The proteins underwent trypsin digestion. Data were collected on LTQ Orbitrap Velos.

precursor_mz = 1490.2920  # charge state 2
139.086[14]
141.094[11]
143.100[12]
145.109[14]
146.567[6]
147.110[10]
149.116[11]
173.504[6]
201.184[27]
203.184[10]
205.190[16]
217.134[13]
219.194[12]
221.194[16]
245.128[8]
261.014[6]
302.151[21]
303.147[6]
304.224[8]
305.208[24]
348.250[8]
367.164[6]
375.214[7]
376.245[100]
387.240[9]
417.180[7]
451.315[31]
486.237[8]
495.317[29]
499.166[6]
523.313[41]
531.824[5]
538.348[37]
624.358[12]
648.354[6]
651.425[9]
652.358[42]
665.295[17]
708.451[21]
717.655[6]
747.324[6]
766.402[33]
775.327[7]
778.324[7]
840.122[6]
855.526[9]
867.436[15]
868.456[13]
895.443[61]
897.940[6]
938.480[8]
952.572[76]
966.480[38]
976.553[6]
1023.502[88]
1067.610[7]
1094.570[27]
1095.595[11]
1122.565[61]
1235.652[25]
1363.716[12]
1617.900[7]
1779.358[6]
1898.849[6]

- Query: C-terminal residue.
  Lysine, written K.

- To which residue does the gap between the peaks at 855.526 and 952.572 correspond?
  That is a gap of 97.046, so it matches proline (P) (residue mass 97.053).

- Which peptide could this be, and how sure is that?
  1) (itraq8)-AFENEAGVIQPTGFFDPFGLSK(itraq8): 0.99

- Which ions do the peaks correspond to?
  {"b1": 376.245, "b7": 1023.502, "y6": 952.572, "b5": 895.443, "b8": 1122.565, "b3": 652.358, "b2": 523.313, "b6": 966.480, "y2": 538.348, "b4": 766.402, "y1": 451.315, "a2": 495.317, "a8": 1094.570, "b9": 1235.652, "int(PFG)": 302.151, "y4": 708.451, "int(PTGFFD)": 665.295, "int(PF-CO)": 217.134, "a3": 624.358, "b10": 1363.716, "y5": 855.526, "y3": 651.425, "a1": 348.250, "a6": 938.480, "int(PF)": 245.128, "y7": 1067.610}

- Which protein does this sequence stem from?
  Protein fucoxanthin chlorophyll a/c protein (PTTT1_LOCUS43426, A0A8J9X5X0), residues 32 to 53.

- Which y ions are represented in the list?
  y1, y2, y3, y4, y5, y6 and y7.